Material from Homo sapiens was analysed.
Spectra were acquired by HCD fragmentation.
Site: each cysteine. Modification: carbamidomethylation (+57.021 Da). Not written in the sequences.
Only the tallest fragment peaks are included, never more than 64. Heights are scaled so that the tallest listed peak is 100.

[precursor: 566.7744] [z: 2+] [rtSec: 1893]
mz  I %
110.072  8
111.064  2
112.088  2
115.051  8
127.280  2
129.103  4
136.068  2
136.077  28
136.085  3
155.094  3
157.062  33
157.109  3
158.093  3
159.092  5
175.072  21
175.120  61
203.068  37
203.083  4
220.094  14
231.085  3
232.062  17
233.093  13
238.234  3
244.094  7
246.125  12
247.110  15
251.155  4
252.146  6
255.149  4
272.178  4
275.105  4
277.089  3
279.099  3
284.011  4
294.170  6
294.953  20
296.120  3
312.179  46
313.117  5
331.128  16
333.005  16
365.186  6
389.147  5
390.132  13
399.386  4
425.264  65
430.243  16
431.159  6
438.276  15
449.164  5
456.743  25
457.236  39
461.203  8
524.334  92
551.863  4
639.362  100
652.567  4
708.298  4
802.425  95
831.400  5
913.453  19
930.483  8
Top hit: SDQYDVLHR
ID confidence: confident
Formula: C48H73N15O17 | Monoisotopic mass: 1131.5309 Da | Error: +3.0 ppm | Explained intensity: 69% | Taxon: Homo sapiens | Neutral mass: 1131.534 Da
Annotation:
| m/z | ion |
|---|---|
| 110.072 | immonium H |
| 112.088 | immonium R-NH3 |
| 136.077 | immonium Y |
| 157.109 | y1-H2O |
| 158.093 | y1-NH3 |
| 175.072 | a2 |
| 175.120 | y1 |
| 203.068 | b2 |
| 244.094 | int(DQ) |
| 279.099 | int(YD) |
| 294.170 | y2-H2O |
| 312.179 | y2 |
| 313.117 | b3-H2O |
| 331.128 | b3 |
| 425.264 | y3 |
| 456.743 | y7-H2O++ |
| 457.236 | y7-NH3++ |
| 524.334 | y4 |
| 639.362 | y5 |
| 802.425 | y6 |
| 913.453 | y7-NH3 |
| 930.483 | y7 |